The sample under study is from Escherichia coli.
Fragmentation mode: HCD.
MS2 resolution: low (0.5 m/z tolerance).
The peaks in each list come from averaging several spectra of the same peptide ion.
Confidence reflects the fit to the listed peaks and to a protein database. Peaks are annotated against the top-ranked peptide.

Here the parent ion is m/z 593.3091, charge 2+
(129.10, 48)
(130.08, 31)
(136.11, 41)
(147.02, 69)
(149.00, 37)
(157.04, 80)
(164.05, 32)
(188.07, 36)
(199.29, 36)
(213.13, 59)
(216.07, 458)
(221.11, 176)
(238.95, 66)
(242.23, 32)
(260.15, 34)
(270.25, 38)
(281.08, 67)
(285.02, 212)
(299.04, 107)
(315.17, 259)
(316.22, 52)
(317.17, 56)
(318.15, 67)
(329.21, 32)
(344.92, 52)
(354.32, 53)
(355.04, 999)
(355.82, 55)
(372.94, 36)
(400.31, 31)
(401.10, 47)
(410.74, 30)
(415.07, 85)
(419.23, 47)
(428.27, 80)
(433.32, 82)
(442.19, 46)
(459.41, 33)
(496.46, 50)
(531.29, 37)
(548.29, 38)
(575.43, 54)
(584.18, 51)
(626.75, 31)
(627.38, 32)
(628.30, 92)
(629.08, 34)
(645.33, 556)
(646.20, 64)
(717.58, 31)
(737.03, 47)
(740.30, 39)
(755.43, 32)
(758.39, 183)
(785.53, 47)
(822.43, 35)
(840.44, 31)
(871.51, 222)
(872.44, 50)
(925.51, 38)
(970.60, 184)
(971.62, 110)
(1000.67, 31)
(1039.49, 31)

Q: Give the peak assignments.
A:
147.02,y_1 +K
318.15,y_3 +NG
433.32,y_4 +D
548.29,y_5 +D
645.33,y_6 +P
758.39,y_7 +L
871.51,y_8 +L
970.60,y_9 +V
216.07,b_2 +SQ
315.17,b_3 +V
428.27,b_4 +L
1039.49,b_10
129.10,y_1-H2O
531.29,y_5-NH3
627.38,y_6-H2O
628.30,y_6-NH3
740.30,y_7-H2O
188.07,a_2
400.31,a_4
840.44,a_8
646.20,y_6+i
872.44,y_8+i
971.62,y_9+i

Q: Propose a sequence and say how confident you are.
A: SQVLLPDDNGK
Match probability: 99%
Next best: none

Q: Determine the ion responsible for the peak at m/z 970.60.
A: The peak at m/z 970.60 is y_9: the last 9 residues (VLLPDDNGK), charge 1+.